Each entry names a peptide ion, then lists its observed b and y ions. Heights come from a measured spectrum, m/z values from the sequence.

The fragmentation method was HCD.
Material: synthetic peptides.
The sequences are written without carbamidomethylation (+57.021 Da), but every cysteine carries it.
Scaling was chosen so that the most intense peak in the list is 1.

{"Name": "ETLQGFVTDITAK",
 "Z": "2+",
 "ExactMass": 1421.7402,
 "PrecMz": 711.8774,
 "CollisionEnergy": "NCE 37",
 "mz": [147.113, 218.150, 231.098, 319.198, 344.182, 374.216, 432.282, 472.240, 547.309, 648.356, 747.425, 775.398, 894.493, 951.515, 1079.573, 1192.657],
 "intensity": [0.36, 0.40, 0.57, 1.00, 0.07, 0.01, 0.63, 0.02, 0.38, 0.87, 0.57, 0.01, 0.25, 0.95, 0.14, 0.05],
 "ion": ["y1", "y2", "b2", "y3", "b3", "y7(2+)", "y4", "b4", "y5", "y6", "y7", "b7", "y8", "y9", "y10", "y11"]}

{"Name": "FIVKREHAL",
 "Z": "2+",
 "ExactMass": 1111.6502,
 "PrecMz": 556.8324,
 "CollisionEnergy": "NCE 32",
 "mz": [132.102, 203.139, 261.160, 426.756, 455.767, 483.298, 491.285, 625.342, 753.437, 852.505],
 "intensity": [0.14, 0.10, 0.28, 0.27, 0.22, 0.36, 0.33, 0.16, 0.30, 1.00],
 "ion": ["y1", "y2", "b2", "y7(2+)", "b7(2+)", "y8(2+)", "b8(2+)", "y5", "y6", "y7"]}

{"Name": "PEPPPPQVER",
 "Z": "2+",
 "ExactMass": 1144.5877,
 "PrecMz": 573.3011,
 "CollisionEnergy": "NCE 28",
 "mz": [175.119, 227.103, 314.674, 324.155, 363.201, 411.727, 421.208, 460.253, 524.775, 628.341, 725.394, 822.447, 919.500, 1048.542],
 "intensity": [0.01, 0.08, 0.01, 0.01, 0.09, 0.11, 0.01, 1.00, 0.01, 0.01, 0.06, 0.07, 0.12, 0.01],
 "ion": ["y1", "b2", "y5(2+)", "b3", "y6(2+)", "y7(2+)", "b4", "y8(2+)", "y9(2+)", "y5", "y6", "y7", "y8", "y9"]}

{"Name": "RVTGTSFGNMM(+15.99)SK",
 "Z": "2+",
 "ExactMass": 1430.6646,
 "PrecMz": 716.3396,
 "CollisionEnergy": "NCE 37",
 "mz": [147.113, 234.145, 381.180, 515.294, 526.253, 602.326, 749.394, 806.416, 920.458, 1051.499],
 "intensity": [0.25, 0.51, 0.09, 0.05, 0.14, 0.20, 0.16, 0.30, 1.00, 0.37],
 "ion": ["y1", "y2", "y3", "b5", "b10(2+)", "b6", "b7", "b8", "b9", "b10"]}

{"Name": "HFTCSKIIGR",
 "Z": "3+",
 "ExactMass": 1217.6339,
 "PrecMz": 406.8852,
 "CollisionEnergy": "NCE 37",
 "mz": [175.119, 232.140, 285.135, 345.224, 386.182, 417.237, 458.309, 467.761, 546.213, 586.404, 633.245, 673.436, 833.466, 934.514],
 "intensity": [0.63, 0.31, 0.85, 1.00, 0.13, 0.07, 0.87, 0.07, 0.06, 0.20, 0.04, 0.24, 0.13, 0.04],
 "ion": ["y1", "y2", "b2", "y3", "b3", "y7(2+)", "y4", "y8(2+)", "b4", "y5", "b5", "y6", "y7", "y8"]}

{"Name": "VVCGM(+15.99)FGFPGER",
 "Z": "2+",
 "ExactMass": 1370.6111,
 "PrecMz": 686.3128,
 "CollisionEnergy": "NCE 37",
 "mz": [175.119, 199.144, 304.162, 359.175, 361.183, 416.196, 458.236, 605.304, 662.326, 809.394, 914.390, 956.429, 1013.451, 1173.482, 1272.550],
 "intensity": [0.31, 0.20, 0.03, 0.05, 0.08, 0.04, 1.00, 0.19, 0.67, 0.61, 0.01, 0.05, 0.16, 0.08, 0.01],
 "ion": ["y1", "b2", "y2", "b3", "y3", "b4", "y4", "y5", "y6", "y7", "b8", "y8", "y9", "y10", "y11"]}

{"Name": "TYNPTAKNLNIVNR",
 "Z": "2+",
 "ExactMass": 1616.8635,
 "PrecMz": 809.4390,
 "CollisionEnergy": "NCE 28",
 "mz": [175.119, 265.118, 289.162, 379.161, 388.230, 485.793, 501.314, 521.312, 571.836, 615.357, 620.362, 648.299, 677.383, 728.441, 758.915, 776.394, 842.484, 890.437, 970.579, 1003.521, 1041.616, 1142.664, 1230.648, 1239.717, 1353.760, 1443.759],
 "intensity": [0.05, 0.20, 0.06, 0.12, 0.07, 0.01, 0.04, 0.03, 0.04, 0.10, 1.00, 0.06, 0.68, 0.09, 0.08, 0.02, 0.31, 0.02, 0.23, 0.02, 0.14, 0.09, 0.01, 0.42, 0.09, 0.01],
 "ion": ["y1", "b2", "y2", "b3", "y3", "y8(2+)", "y4", "y9(2+)", "y10(2+)", "y5", "y11(2+)", "b6", "y12(2+)", "y6", "y13(2+)", "b7", "y7", "b8", "y8", "b9", "y9", "y10", "b11", "y11", "y12", "b13"]}

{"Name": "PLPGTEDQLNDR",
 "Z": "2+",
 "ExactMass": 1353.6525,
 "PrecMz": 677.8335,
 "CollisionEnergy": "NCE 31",
 "mz": [175.119, 211.144, 290.146, 308.197, 404.189, 466.266, 495.728, 517.273, 524.239, 572.765, 629.307, 645.331, 760.358, 889.401, 990.449, 1047.470, 1144.523, 1257.607],
 "intensity": [0.04, 0.10, 0.01, 0.01, 0.02, 0.01, 0.01, 0.02, 0.01, 1.00, 0.06, 0.07, 0.05, 0.03, 0.04, 0.07, 0.25, 0.01],
 "ion": ["y1", "b2", "y2", "b3", "y3", "b5", "y8(2+)", "y4", "y9(2+)", "y10(2+)", "y11(2+)", "y5", "y6", "y7", "y8", "y9", "y10", "y11"]}

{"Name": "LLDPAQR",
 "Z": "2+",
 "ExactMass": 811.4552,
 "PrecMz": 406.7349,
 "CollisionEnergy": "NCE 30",
 "mz": [175.119, 227.175, 236.137, 303.178, 342.202, 374.215, 471.267, 586.294, 699.378],
 "intensity": [0.12, 0.10, 0.06, 0.02, 0.03, 0.04, 1.00, 0.32, 0.09],
 "ion": ["y1", "b2", "y4(2+)", "y2", "b3", "y3", "y4", "y5", "y6"]}

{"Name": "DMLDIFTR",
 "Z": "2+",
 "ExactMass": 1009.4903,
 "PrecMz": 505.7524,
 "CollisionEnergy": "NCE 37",
 "mz": [175.119, 247.075, 268.663, 276.167, 360.159, 423.235, 475.186, 536.319, 651.346, 764.430, 895.471],
 "intensity": [0.25, 0.47, 0.01, 0.11, 0.04, 0.35, 0.02, 0.89, 1.00, 0.71, 0.01],
 "ion": ["y1", "b2", "y4(2+)", "y2", "b3", "y3", "b4", "y4", "y5", "y6", "y7"]}

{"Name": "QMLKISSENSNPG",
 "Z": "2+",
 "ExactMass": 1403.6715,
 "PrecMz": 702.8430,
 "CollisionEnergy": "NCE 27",
 "mz": [173.092, 260.106, 287.135, 373.190, 501.285, 516.263, 559.779, 614.369, 616.801, 701.401, 917.476, 1031.519, 1032.496, 1118.551, 1232.594],
 "intensity": [1.00, 0.10, 0.06, 0.03, 0.01, 0.01, 0.02, 0.04, 0.03, 0.03, 0.01, 0.03, 0.03, 0.04, 0.25],
 "ion": ["y2", "b2", "y3", "b3", "b4", "b9(2+)", "b10(2+)", "b5", "b11(2+)", "b6", "b8", "b9", "y10", "b10", "b11"]}

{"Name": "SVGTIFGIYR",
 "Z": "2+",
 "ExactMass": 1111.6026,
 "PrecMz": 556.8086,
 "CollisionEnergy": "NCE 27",
 "mz": [175.119, 187.108, 244.129, 338.182, 345.177, 384.724, 435.248, 451.266, 458.261, 463.758, 508.288, 513.293, 605.329, 655.356, 662.351, 768.440, 869.488, 926.509, 1025.578],
 "intensity": [0.02, 0.27, 0.06, 0.05, 0.09, 0.02, 0.01, 0.02, 0.02, 0.01, 0.24, 0.01, 0.01, 0.59, 0.01, 0.25, 0.09, 1.00, 0.01],
 "ion": ["y1", "b2", "b3", "y2", "b4", "y6(2+)", "y7(2+)", "y3", "b5", "y8(2+)", "y4", "y9(2+)", "b6", "y5", "b7", "y6", "y7", "y8", "y9"]}

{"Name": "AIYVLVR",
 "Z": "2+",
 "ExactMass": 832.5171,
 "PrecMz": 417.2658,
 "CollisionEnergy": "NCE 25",
 "mz": [175.119, 185.128, 274.187, 325.205, 348.192, 381.747, 387.271, 447.260, 486.340, 560.344, 649.403, 762.487],
 "intensity": [0.04, 0.17, 0.04, 0.06, 0.04, 0.01, 0.22, 0.01, 0.22, 0.01, 1.00, 0.01],
 "ion": ["y1", "b2", "y2", "y5(2+)", "b3", "y6(2+)", "y3", "b4", "y4", "b5", "y5", "y6"]}